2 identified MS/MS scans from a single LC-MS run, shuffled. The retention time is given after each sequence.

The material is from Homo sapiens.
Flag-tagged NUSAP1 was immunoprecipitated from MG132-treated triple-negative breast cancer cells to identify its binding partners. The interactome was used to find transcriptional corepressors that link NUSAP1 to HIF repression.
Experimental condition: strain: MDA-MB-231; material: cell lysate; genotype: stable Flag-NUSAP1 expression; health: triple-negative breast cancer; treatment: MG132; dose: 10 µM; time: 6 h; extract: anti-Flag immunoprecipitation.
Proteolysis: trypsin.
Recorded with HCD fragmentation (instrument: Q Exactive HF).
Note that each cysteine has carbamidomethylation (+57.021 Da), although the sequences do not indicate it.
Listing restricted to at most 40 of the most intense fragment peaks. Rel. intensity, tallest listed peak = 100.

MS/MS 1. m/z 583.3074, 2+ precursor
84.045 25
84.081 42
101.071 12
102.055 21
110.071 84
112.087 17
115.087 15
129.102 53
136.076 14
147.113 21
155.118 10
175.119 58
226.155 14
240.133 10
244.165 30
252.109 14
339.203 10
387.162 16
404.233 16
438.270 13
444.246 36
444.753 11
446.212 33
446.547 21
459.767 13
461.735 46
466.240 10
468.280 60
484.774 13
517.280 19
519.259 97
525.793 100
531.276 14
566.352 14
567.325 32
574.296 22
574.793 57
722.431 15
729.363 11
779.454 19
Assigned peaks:
147.113  y1
244.165  y2
722.431  y6
779.454  y7
468.280  y8++
525.793  y9++
387.162  b3
129.102  y1-H2O
226.155  y2-H2O
459.767  y8-NH3++
517.280  y9-NH3++
574.296  precursor-H2O++
574.793  precursor-NH3++
84.045  immonium Q-NH3
84.081  immonium K-NH3
101.071  immonium Q
112.087  immonium R-NH3
Candidates:
1. DDRGPPQRPK (0.99)
Elution time: 5.6 minutes

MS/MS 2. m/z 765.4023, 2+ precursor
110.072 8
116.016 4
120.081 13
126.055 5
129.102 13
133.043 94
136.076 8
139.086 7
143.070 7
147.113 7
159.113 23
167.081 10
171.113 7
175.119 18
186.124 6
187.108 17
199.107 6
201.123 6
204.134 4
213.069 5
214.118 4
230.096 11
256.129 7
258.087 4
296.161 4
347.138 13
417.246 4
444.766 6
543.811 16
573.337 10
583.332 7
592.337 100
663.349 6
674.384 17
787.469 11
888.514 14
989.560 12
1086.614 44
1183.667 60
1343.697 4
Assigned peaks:
175.119  y1
417.246  y3
573.337  y5
674.384  y6
787.469  y7
888.514  y8
989.560  y9
1086.614  y10
543.811  y10++
1183.667  y11
592.337  y11++
1343.697  y12
187.108  b2
347.138  b3
583.332  y11-H2O++
663.349  y12-H2O++
159.113  a2
171.113  internal PT-CO
199.107  internal PT
296.161  internal PPT
133.043  immonium C(cam)
Candidates:
1. SVCPPTTLTGVLER (0.99)
Elution time: 18.3 minutes